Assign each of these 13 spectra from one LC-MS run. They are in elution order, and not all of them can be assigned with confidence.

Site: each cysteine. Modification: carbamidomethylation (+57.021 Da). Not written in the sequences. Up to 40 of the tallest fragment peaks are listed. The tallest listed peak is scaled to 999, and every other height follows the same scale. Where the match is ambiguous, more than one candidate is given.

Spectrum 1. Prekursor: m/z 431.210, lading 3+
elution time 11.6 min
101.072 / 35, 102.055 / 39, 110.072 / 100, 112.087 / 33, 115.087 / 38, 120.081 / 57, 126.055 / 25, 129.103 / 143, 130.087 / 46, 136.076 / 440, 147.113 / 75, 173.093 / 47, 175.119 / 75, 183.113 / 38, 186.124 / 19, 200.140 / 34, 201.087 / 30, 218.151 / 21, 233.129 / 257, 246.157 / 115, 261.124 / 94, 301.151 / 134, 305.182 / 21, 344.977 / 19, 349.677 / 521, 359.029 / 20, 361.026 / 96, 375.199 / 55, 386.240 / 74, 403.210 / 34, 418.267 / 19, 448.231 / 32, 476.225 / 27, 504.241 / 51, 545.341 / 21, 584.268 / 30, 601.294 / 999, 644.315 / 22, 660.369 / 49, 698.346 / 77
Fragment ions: no ion series assigned
Best candidate: not identified

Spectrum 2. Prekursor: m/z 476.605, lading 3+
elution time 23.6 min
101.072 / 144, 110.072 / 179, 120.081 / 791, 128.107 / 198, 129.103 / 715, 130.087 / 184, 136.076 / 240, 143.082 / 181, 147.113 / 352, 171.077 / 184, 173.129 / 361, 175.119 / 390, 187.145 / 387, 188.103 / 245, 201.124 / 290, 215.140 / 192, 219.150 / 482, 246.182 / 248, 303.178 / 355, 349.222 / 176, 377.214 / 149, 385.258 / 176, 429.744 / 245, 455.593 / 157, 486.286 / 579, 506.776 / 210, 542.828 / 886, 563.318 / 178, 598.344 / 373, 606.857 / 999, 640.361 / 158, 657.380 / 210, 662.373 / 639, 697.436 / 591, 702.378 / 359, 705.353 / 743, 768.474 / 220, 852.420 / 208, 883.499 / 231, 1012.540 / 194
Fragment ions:
m/z 101.072: imm. Q
m/z 175.119: y1
m/z 188.103: a2
m/z 377.214: y3
m/z 429.744: y7^2
m/z 486.286: y8^2
m/z 542.828: y9^2
m/z 598.344: y10-NH3^2
m/z 606.857: y10^2
m/z 657.380: y11^2
m/z 702.378: y6
Best candidate: NTQLLRPVETTR, probability 0.99
Intensity explained: 33%

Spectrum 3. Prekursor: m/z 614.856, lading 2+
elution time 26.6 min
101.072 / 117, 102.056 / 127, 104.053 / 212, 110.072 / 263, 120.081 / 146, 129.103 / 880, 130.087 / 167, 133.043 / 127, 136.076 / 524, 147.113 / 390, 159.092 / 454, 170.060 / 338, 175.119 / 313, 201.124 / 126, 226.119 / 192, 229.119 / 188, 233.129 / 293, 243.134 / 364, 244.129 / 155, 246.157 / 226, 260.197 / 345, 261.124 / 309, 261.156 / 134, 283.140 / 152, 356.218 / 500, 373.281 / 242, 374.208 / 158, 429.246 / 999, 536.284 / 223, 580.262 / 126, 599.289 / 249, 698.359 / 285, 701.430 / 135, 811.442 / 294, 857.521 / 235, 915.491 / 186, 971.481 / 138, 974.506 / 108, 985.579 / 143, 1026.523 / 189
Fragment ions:
m/z 101.072: imm. Q
m/z 175.119: y1
m/z 226.119: b2-H2O
m/z 244.129: b2
m/z 701.430: y6
m/z 857.521: y8
m/z 985.579: y9
Best candidate: DKQGVVQSVLR, probability 0.80; or none of these, probability 0.20

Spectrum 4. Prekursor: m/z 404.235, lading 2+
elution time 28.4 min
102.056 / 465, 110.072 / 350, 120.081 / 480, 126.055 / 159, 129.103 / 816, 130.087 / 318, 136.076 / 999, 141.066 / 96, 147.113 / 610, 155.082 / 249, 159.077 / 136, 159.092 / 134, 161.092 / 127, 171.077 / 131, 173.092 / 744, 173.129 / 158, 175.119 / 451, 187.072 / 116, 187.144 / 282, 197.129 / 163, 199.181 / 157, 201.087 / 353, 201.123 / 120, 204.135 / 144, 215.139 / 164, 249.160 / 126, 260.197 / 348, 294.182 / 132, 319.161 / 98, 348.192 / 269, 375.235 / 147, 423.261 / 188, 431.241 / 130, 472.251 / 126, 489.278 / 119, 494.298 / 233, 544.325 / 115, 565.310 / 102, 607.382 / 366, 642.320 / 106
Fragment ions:
m/z 102.056: imm. E
m/z 129.103: y1-H2O
m/z 130.087: y1-NH3
m/z 136.076: imm. Y
m/z 147.113: y1
m/z 173.092: a2
m/z 201.087: b2
m/z 201.123: y2-NH3
m/z 348.192: internal LYA
m/z 494.298: y4
m/z 607.382: y5
Best candidate: AELLYAK, probability 0.30; or EALTFVK, probability 0.05; or none of these, probability 0.65
Different peptides fit this precursor.

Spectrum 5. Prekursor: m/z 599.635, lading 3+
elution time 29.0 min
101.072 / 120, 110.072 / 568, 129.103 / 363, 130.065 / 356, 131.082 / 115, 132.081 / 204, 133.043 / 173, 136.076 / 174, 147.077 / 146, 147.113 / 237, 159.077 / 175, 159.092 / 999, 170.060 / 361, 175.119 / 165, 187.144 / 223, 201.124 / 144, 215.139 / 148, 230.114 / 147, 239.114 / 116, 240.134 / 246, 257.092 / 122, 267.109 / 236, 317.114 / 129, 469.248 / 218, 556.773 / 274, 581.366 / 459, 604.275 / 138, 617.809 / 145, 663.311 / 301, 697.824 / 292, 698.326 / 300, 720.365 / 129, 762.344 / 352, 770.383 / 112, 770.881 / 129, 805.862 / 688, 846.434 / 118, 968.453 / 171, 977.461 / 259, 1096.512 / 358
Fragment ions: no ion series assigned
Best candidate: unassigned

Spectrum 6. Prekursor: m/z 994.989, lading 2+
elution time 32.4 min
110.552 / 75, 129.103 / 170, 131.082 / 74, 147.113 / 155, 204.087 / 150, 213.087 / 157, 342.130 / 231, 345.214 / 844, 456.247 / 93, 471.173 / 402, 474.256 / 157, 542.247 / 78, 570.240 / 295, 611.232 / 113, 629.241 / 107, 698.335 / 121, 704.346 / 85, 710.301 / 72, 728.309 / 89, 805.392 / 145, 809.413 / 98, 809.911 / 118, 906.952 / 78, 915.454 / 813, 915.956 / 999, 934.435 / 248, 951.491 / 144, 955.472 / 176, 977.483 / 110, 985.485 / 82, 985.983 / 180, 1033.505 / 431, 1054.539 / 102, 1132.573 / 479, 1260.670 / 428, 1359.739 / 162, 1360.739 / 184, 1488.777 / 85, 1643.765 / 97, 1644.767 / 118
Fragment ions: no ion series assigned
Best candidate: unassigned

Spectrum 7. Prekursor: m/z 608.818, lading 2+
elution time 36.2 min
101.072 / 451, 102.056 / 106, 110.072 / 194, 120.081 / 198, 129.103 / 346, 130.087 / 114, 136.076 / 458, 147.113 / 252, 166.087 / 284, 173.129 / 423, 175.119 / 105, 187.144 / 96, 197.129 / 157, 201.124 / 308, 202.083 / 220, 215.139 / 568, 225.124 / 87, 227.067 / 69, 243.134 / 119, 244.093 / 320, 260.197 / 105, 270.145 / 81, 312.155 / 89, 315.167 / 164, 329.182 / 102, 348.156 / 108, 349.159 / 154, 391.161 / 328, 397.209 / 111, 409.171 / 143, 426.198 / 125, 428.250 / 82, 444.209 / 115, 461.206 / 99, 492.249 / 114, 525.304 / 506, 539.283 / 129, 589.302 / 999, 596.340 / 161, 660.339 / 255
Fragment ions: no ion series assigned
Best candidate: none found

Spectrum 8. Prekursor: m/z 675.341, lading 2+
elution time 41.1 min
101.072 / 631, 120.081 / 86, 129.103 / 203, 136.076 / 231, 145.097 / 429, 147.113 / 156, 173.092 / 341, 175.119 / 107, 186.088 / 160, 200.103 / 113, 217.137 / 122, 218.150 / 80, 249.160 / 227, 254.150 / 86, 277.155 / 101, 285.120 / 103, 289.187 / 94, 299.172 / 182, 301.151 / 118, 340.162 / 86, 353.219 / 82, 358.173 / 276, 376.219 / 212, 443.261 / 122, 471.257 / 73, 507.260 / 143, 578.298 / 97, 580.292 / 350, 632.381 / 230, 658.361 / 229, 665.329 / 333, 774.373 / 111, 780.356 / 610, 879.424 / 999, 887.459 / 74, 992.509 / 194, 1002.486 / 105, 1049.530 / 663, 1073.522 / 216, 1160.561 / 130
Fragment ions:
m/z 101.072: imm. Q
m/z 136.076: imm. Y
m/z 175.119: y1
m/z 249.160: a2
m/z 277.155: b2
m/z 774.373: y6
m/z 887.459: y7
m/z 1002.486: y8
m/z 1073.522: y9
Best candidate: LYADINDEIQR, probability 0.90
Intensity explained: 20%

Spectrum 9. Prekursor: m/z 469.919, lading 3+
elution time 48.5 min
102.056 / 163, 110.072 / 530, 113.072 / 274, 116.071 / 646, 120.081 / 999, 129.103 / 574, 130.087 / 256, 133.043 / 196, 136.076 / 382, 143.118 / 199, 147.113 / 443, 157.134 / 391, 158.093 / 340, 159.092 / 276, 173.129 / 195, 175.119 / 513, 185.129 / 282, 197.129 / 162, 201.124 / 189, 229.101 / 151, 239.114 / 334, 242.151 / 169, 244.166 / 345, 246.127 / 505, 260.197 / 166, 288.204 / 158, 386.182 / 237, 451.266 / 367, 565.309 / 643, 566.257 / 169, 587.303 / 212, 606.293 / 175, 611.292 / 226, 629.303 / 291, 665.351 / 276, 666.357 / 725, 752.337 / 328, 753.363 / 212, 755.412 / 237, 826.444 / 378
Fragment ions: no ion series assigned
Best candidate: no reliable match

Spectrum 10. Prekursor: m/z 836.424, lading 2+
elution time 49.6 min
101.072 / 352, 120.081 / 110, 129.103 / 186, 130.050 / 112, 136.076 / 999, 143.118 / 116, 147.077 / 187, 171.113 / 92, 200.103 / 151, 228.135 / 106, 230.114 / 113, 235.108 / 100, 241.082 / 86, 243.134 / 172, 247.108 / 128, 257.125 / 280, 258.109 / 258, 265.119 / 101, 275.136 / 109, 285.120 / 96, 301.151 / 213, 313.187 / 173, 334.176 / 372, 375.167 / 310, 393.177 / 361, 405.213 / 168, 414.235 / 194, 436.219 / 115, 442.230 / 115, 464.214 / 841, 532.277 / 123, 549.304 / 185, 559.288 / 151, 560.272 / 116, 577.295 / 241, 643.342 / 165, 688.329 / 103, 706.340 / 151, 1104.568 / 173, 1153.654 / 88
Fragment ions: no ion series assigned
Best candidate: unknown

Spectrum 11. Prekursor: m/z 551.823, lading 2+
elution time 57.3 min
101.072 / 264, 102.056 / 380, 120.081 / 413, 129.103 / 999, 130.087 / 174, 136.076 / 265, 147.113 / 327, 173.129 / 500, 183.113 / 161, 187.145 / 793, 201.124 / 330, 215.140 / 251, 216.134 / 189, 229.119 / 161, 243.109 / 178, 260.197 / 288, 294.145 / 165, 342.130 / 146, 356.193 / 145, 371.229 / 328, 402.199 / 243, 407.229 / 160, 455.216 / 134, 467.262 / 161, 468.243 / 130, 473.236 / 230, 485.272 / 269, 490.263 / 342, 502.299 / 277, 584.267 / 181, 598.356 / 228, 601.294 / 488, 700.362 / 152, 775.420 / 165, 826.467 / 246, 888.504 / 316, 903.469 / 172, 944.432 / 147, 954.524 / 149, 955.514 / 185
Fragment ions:
m/z 102.056: imm. E
m/z 129.103: y1-H2O
m/z 130.087: y1-NH3
m/z 147.113: y1
m/z 187.145: a2
m/z 215.140: b2
m/z 260.197: y2
m/z 371.229: y3-H2O
m/z 775.420: y7
m/z 888.504: y8
Best candidate: TILSELGEIK, probability 0.75; or none of these, probability 0.25

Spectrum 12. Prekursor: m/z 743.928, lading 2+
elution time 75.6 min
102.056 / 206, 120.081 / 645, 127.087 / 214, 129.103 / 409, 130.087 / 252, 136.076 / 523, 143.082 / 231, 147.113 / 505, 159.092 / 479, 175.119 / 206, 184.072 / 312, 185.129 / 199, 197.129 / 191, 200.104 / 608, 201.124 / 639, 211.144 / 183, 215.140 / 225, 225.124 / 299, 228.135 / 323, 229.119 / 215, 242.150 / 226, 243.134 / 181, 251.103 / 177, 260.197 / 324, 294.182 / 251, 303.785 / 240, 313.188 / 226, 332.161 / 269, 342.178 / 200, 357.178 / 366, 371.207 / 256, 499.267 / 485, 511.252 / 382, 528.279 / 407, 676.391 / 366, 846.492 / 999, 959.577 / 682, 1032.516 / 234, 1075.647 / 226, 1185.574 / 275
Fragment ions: no ion series assigned
Best candidate: no reliable match

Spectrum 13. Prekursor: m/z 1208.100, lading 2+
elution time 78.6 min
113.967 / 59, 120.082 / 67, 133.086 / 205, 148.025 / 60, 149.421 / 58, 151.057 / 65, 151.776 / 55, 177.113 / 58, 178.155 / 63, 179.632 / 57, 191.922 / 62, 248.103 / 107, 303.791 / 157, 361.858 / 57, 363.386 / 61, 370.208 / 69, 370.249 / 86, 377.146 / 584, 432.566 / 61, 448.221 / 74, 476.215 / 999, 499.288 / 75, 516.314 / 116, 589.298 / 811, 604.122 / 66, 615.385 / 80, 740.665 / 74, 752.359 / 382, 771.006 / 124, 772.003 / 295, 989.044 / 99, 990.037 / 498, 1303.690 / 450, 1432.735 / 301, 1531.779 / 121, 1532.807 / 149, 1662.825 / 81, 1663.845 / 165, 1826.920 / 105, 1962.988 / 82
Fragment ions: no ion series assigned
Best candidate: unassigned

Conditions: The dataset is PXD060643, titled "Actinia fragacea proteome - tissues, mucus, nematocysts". Material from Actinia fragacea was analysed. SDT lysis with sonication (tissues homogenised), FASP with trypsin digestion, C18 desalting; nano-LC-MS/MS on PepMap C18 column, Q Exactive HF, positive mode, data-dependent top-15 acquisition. Recorded for this sample: extract: SDT buffer protein extract, trypsin digest. Digestion enzyme: trypsin. Instrument = Q Exactive HF; fragmentation = HCD.